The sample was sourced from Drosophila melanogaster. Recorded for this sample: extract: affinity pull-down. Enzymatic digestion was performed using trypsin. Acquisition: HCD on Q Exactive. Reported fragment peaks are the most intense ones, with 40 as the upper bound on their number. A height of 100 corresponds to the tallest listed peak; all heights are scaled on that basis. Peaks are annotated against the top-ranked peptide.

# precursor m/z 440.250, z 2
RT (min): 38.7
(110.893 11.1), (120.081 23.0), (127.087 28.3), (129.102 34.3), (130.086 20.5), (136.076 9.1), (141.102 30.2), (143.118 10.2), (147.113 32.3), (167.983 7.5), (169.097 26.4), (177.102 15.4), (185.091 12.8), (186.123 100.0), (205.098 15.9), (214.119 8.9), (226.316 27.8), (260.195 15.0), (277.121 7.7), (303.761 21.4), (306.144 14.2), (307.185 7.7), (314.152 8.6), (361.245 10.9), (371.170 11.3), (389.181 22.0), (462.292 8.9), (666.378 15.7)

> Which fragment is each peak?
a2 (186.123) | y1-H2O (129.102) | y1 (147.113) | immonium F (120.081) | y1-NH3 (130.086) | internal GF (205.098) | y6 (666.378) | internal GF-CO (177.102) | y2 (260.195) | internal GFT (306.144) | y3 (361.245) | b2 (214.119) | y4 (462.292)

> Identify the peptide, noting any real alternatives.
- NVGFTTLK [confident, 99%]

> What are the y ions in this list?
y1, y2, y3, y4 and y6.

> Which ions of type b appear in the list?
b2.

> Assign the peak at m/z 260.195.
m/z 260.195: y2, the last 2 residues (LK), charge 1+.